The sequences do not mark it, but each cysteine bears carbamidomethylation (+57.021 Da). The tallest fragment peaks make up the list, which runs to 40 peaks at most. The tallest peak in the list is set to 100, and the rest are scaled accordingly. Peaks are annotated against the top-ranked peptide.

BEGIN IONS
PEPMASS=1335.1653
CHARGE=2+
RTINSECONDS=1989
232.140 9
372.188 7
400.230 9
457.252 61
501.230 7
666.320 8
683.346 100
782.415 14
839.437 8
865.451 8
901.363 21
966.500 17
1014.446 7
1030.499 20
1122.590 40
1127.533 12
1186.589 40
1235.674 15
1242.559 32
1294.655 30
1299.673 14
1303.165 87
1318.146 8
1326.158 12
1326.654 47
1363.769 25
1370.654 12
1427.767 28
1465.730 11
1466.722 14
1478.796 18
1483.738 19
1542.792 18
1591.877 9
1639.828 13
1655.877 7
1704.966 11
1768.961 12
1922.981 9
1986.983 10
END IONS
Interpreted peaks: 232.140 is y2, 400.230 is y4, 457.252 is y5, 683.346 is y7, 782.415 is y8, 1030.499 is y10, 1186.589 is y12, 1299.673 is y13, 1427.767 is y14, 1542.792 is y15, 1655.877 is y16, 1768.961 is y17, 372.188 is b3, 501.230 is b4, 901.363 is b8, 1014.446 is b9, 1127.533 is b10, 1242.559 is b11, 1370.654 is b12, 1483.738 is b13, 1639.828 is b15, 1986.983 is b18, 666.320 is y7-NH3, 865.451 is y9-CH4SO, 966.500 is y10-CH4SO, 1122.590 is y12-CH4SO, 1235.674 is y13-CH4SO, 1363.769 is y14-CH4SO, 1478.796 is y15-CH4SO, 1591.877 is y16-CH4SO, 1704.966 is y17-CH4SO, 1465.730 is b13-H2O, 1466.722 is b13-NH3, 1922.981 is b18-CH4SO, 1303.165 is prec-CH4SO 2+, 1326.158 is prec-H2O 2+, 1326.654 is prec-NH3 2+
Sequences that fit:
1. NKEENGNDLIDKIGVTM(ox)VPEGPAGR | confident, 99%
PTMs: oxidation on M17
Molecular formula: C111H185N33O41S
Matched intensity: 95%
Protein's organism: Acetivibrio thermocellus
Measured neutral mass: 2668.316 Da
Order not shown by the fragments: N1-E3, N5-D8, G14-V15, T16-M17, P19-E20, P22-A23, G24-R25

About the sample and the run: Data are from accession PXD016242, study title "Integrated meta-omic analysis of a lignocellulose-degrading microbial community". Sample details: organism: SEM1b microbial consortium (Ruminiclostridium thermocellum, Coprothermobacter proteolyticus, Methanothermobacter thermautotrophicus and others); material: cells from culture; medium: spruce cellulose medium; time: 23 h. For digestion, trypsin was used. Measured on Q Exactive (HCD).